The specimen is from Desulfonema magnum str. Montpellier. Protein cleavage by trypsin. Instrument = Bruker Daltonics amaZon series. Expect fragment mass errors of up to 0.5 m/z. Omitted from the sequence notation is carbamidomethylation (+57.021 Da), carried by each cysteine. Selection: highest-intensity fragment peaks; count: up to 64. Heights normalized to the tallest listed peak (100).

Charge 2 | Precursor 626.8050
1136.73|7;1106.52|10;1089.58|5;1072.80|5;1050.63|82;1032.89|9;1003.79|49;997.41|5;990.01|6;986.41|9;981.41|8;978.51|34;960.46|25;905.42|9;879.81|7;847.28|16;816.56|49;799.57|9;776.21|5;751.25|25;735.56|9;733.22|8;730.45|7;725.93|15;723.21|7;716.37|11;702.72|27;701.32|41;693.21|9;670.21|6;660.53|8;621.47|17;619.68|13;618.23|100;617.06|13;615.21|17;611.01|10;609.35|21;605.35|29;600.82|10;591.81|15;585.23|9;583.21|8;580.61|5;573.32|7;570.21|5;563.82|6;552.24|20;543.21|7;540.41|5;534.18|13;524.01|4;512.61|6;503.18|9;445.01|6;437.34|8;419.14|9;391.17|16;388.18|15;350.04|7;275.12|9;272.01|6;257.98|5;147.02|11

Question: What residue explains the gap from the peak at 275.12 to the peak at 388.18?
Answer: The gap equals 113.06 and corresponds to leucine or isoleucine (L/I), which has a residue mass of 113.08.

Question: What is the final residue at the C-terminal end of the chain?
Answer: Lysine, written K.

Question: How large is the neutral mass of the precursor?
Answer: The expression (m/z − 1.00728) × 2 evaluates to 1251.595 Da.

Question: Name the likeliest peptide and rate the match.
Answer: {"SDSFDAQNLQK": "high, 99%"}

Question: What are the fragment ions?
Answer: 147.02 y1, 272.01 b3-H2O, 275.12 y2, 388.18 y3, 419.14 b4-H2O, 437.34 b4, 534.18 b5-H2O, 552.24 b5, 583.21 y10^2, 605.35 b6-H2O, 618.23 prec-H2O^2, 701.32 y6, 723.21 a7, 733.22 b7-H2O, 751.25 b7, 816.56 y7, 847.28 b8-H2O, 960.46 b9-H2O, 978.51 b9, 1050.63 y9, 1089.58 b10-NH3, 1106.52 b10

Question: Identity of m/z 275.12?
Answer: Ion y2 is the peak at m/z 275.12: the last 2 residues (QK), charge 1+.